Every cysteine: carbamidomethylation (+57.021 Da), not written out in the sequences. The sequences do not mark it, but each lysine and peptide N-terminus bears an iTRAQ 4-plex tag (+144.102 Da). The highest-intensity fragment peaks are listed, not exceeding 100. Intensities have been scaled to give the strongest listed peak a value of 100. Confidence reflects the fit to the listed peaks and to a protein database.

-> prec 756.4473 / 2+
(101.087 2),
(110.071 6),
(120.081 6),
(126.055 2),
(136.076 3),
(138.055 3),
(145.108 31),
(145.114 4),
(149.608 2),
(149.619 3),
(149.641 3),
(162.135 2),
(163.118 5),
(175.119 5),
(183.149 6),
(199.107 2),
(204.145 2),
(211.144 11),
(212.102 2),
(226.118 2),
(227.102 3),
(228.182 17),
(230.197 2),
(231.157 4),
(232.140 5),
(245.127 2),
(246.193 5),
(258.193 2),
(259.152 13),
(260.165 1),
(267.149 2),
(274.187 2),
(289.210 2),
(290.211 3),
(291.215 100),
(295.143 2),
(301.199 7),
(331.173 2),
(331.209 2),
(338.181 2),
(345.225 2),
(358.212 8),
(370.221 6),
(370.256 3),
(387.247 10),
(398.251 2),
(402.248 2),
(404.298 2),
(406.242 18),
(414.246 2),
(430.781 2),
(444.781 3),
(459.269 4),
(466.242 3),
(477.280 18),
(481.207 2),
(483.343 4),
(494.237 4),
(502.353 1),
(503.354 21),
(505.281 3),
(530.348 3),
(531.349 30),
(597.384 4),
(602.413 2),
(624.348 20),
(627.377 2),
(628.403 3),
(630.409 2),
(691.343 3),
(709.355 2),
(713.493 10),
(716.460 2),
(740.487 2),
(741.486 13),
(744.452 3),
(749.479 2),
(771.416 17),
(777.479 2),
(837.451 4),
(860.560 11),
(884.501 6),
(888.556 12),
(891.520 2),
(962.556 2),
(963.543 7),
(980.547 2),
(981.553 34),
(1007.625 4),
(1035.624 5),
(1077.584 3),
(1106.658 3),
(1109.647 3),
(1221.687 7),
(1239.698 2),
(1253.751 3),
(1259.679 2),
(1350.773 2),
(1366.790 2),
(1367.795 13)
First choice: NKPLFFADK
P(correct): 99%
Alternative assignments: nothing close
Calculated mass: 1510.8873 Da
Explained intensity: 70%
Backbone bonds with an ion: 8 of 8
Protein's organism: Mus musculus
Order not shown by the fragments: none
Annotation:
m/z 120.081: immonium F
m/z 145.108: cleaved tag
m/z 183.149: int. PL-CO
m/z 211.144: int. PL
m/z 231.157: a1
m/z 259.152: b1
m/z 267.149: int. FF-CO
m/z 274.187: y1-NH3
m/z 291.215: y1
m/z 295.143: int. FF
m/z 358.212: int. PLF
m/z 370.256: int. KP
m/z 406.242: y2
m/z 444.781: b5 2+
m/z 459.269: y3-H2O
m/z 477.280: y3
m/z 481.207: int. FFAD
m/z 483.343: int. KPL
m/z 503.354: a2
m/z 505.281: int. PLFF
m/z 531.349: b2
m/z 624.348: y4
m/z 627.377: y8 2+
m/z 628.403: b3
m/z 630.409: int. KPLF
m/z 691.343: int. PLFFAD
m/z 713.493: a4
m/z 741.486: b4
m/z 771.416: y5
m/z 860.560: a5
m/z 884.501: y6
m/z 888.556: b5
m/z 963.543: y7-H2O
m/z 981.553: y7
m/z 1007.625: a6
m/z 1035.624: b6
m/z 1106.658: b7
m/z 1221.687: b8
m/z 1253.751: y8

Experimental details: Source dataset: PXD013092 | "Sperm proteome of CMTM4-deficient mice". Sample: Mus musculus. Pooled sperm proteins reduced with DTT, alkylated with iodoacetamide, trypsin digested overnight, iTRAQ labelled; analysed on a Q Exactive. The proteins had been digested by trypsin. Acquisition instrument: Q Exactive.